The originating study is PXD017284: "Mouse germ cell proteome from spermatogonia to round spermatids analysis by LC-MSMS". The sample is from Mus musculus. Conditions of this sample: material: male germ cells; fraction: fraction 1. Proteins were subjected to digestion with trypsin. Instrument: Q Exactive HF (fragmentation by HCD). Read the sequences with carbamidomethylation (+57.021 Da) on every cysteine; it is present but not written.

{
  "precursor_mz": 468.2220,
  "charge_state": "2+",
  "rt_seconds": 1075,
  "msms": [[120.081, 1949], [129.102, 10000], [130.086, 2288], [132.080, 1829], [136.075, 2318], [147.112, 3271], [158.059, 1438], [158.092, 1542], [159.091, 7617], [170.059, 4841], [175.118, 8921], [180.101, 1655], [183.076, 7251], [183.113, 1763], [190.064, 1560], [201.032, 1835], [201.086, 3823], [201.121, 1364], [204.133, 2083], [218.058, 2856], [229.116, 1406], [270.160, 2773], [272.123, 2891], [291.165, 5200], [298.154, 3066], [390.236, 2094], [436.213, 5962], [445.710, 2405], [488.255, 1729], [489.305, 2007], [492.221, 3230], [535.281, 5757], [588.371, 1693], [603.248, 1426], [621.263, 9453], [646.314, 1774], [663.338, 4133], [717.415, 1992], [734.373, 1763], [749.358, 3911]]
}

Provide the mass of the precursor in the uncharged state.
Neutral mass: 934.429 Da; formula: (m/z − 1.00728) × 2.

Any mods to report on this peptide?
No modification to report.

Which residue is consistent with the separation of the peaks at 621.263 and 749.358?
The difference is 128.095, which corresponds to lysine (K), residue mass 128.095.

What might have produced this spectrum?
1. WKEMADR 0.99

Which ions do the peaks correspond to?
y1-NH3 158.092; immonium W 159.091; y1 175.118; b2-NH3 298.154; y4 492.221; y5-H2O 603.248; y5 621.263; y6 749.358

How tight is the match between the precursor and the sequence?
m/z (calc) = 468.2238; error = -3.9 ppm.

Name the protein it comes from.
CTP synthase 1 (Ctps1, P70698), residues 285 to 291.